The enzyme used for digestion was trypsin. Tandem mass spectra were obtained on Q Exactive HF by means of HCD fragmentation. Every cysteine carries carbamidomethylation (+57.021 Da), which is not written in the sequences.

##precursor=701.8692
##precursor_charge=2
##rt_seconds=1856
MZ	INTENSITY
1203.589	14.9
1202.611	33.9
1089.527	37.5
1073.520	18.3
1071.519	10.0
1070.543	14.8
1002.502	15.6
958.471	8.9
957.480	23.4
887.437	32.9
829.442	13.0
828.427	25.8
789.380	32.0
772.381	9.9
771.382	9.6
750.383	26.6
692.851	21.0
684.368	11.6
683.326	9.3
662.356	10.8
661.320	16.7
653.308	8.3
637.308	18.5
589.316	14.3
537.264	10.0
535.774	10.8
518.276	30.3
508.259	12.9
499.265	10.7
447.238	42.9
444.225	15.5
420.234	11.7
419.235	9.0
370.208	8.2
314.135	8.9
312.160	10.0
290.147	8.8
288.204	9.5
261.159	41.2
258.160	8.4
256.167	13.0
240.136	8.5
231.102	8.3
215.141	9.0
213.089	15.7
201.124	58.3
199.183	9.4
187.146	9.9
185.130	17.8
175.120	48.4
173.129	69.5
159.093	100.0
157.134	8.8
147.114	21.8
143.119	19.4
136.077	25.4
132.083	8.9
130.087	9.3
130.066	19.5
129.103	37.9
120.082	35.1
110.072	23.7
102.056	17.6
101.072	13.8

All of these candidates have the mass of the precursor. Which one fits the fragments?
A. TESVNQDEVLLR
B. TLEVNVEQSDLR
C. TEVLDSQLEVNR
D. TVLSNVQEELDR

Best fit: D

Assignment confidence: 0.99
Peak annotations: 173.129 -> a2, 201.124 -> b2, 175.120 -> y1, 1089.527 -> y9, 1202.611 -> y10, 789.380 -> y6, 102.056 -> Imm-E, 661.320 -> y5, 1002.502 -> y8, 101.072 -> Imm-Q, 1071.519 -> y9-H2O, 290.147 -> y2